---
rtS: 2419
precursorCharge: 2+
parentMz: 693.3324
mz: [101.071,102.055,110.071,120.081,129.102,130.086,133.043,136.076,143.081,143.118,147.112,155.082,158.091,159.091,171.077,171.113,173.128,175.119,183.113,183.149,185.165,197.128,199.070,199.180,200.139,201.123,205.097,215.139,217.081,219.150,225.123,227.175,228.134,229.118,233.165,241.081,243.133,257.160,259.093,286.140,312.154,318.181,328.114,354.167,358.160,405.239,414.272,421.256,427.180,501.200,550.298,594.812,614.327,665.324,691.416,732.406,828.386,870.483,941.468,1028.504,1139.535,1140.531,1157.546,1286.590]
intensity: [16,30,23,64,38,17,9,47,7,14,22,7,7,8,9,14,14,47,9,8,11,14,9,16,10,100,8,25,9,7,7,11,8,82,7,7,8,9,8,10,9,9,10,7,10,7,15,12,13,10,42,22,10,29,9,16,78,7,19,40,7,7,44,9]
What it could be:
#1 VEESIYDEFVR	0.99
Mods: none
Error: -0.6 ppm
Share of listed intensity explained: 60%
Species: Homo sapiens
Measured neutral mass: 1384.650 Da
Order not fixed by the main ion series: F9-V10
Ions assigned: 175.119 -> y1+, 421.256 -> y3+, 550.298 -> y4+, 665.324 -> y5+, 828.386 -> y6+, 941.468 -> y7+, 1028.504 -> y8+, 1157.546 -> y9+, 1286.590 -> y10+, 229.118 -> b2+, 358.160 -> b3+, 158.091 -> y1-NH3+, 257.160 -> y2-NH3+, 1139.535 -> y9-H2O+, 427.180 -> b4-H2O+, 201.123 -> a2+, 199.070 -> int(ES-H2O), 217.081 -> int(ES), 241.081 -> int(EE-H2O), 259.093 -> int(EE), 102.055 -> immonium E, 120.081 -> immonium F, 136.076 -> immonium Y, 1140.531 -> y9-H2O+ iso1

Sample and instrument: The sample analysed here came from Homo sapiens. Conditions of this sample: run type: fraction series; strain: HCCLM3; material: cells; health: hepatocellular carcinoma; method: Q Exactive, data-dependent LC-MS/MS. MS/MS fragmentation: HCD.